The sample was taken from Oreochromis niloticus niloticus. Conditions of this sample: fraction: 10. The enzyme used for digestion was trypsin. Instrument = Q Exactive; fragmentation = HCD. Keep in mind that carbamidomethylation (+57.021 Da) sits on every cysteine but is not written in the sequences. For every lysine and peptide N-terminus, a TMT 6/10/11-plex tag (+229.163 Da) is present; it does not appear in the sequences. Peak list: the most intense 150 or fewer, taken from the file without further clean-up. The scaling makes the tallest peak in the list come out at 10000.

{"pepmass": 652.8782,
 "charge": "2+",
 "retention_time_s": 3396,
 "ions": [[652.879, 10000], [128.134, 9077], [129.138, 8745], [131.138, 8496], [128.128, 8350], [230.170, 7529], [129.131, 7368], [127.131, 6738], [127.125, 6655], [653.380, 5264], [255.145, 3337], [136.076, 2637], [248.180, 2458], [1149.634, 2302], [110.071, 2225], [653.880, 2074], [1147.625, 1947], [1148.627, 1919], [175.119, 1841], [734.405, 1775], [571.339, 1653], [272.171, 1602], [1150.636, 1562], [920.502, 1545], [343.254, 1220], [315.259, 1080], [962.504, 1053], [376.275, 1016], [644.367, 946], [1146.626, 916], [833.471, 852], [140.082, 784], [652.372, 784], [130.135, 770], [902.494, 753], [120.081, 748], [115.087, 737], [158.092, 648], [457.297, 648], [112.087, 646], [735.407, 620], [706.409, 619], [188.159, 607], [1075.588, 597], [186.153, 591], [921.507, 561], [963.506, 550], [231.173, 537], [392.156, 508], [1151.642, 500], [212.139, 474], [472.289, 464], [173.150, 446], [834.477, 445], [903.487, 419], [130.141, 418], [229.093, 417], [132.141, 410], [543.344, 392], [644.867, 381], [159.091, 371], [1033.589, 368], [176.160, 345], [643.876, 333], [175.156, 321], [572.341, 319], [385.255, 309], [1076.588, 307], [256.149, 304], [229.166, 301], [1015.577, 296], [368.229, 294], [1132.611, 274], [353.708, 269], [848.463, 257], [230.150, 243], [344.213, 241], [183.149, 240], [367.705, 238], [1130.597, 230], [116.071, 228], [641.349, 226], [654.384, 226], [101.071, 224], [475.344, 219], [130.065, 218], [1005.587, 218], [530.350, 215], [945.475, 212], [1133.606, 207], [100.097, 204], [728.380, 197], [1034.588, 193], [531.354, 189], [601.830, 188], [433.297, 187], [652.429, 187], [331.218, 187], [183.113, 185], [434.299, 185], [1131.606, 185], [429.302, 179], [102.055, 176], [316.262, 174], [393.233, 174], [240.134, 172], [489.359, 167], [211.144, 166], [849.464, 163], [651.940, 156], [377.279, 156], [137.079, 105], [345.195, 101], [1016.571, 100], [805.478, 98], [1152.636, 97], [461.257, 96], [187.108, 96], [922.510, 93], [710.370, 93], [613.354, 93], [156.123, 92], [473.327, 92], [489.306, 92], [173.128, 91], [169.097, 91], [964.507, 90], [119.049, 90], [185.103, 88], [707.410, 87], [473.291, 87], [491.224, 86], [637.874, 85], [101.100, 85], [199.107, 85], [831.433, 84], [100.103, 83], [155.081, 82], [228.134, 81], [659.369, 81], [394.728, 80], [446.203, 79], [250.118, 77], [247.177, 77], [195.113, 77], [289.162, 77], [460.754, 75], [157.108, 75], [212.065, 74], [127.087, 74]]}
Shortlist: {"LNNYVSLPR": 0.99}
Modifications: only the fixed ones | Formula: C56[13C]4H98N15[15N]O16 | Calculated mass: 1303.7451 Da | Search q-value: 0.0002 | Protein match: Collagen type VI alpha 3 chain (COL6A3, A0A669BIT2) | Position in protein: 1024-1032 | Order not shown by the fragments: none
Ions assigned: 112.087: R-NH3 immonium, 127.125: reporter, 127.131: reporter, 128.128: reporter, 128.134: reporter, 129.131: reporter, 129.138: reporter, 130.135: reporter, 130.141: reporter, 131.138: reporter, 132.141: reporter 13C, 136.076: Y immonium, 137.079: Y immonium 13C, 157.108: y1-H2O, 158.092: y1-NH3, 169.097: internal VS-H2O, 175.119: y1, 183.149: internal LP-CO, 187.108: internal VS, 211.144: internal LP, 228.134: y4-NH3++, 229.093: internal NN, 230.170: tag ion, 231.173: tag ion 13C, 255.145: y2-NH3, 256.149: y2-NH3 13C, 272.171: y2, 315.259: a1, 316.262: a1 13C, 343.254: b1, 368.229: y3-NH3, 385.255: y3, 392.156: internal NNY, 429.302: a2, 457.297: b2, 472.289: y4, 473.291: y4 13C, 491.224: internal NNYV, 543.344: a3, 571.339: b3, 572.341: b3 13C, 643.876: precursor-H2O++, 644.367: precursor-NH3++, 644.867: precursor-NH3++ 13C, 652.879: precursor++, 653.380: precursor++ 13C, 653.880: precursor++ 13C2, 654.384: precursor++ 13C3, 706.409: a4, 707.410: a4 13C, 734.405: b4, 735.407: b4 13C, 805.478: a5, 831.433: y7-NH3, 833.471: b5, 834.477: b5 13C, 848.463: y7, 849.464: y7 13C, 902.494: b6-H2O, 920.502: b6, 921.507: b6 13C, 922.510: b6 13C2, 945.475: y8-NH3, 962.504: y8, 963.506: y8 13C, 964.507: y8 13C2, 1005.587: a7, 1015.577: b7-H2O, 1016.571: b7-H2O 13C, 1033.589: b7, 1034.588: b7 13C